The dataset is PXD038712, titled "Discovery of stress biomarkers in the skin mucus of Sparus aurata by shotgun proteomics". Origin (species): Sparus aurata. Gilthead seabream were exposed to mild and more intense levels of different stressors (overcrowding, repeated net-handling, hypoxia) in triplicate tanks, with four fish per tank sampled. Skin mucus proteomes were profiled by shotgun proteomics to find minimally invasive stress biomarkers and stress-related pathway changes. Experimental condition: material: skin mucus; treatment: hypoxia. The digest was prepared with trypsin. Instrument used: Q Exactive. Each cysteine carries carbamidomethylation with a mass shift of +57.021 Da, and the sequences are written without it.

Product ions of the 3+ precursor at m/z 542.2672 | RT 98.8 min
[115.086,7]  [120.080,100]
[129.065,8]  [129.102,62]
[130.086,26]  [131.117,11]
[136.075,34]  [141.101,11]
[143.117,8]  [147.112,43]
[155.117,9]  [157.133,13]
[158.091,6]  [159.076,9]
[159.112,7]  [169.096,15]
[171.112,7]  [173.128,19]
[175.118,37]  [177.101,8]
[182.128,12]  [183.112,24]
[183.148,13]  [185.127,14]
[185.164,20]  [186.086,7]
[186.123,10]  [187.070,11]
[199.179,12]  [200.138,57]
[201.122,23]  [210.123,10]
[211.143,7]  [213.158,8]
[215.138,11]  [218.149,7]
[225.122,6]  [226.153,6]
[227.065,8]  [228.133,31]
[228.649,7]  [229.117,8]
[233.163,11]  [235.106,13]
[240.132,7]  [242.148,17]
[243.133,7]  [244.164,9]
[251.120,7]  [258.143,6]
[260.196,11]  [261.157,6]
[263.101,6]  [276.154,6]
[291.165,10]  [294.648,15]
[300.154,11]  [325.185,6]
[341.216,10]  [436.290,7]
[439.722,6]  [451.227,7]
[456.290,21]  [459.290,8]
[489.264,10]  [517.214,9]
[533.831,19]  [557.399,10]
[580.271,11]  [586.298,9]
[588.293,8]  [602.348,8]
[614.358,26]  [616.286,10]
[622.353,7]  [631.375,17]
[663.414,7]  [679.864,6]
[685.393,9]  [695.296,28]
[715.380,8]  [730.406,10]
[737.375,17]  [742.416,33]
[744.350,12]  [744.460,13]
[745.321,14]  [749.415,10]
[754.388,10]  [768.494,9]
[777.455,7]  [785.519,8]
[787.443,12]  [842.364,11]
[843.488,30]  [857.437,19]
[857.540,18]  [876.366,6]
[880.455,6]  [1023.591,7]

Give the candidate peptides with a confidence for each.
#1 MDRNVEMFLNVEK | 99%

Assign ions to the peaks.
120.080 (imm. F); 129.102 (y1-H2O); 130.086 (y1-NH3); 147.112 (y1); 258.143 (y2-H2O); 276.154 (y2); 489.264 (y4); 517.214 (b4); 588.293 (a5); 602.348 (y5); 616.286 (b5); 745.321 (b6); 749.415 (y6); 876.366 (b7); 880.455 (y7)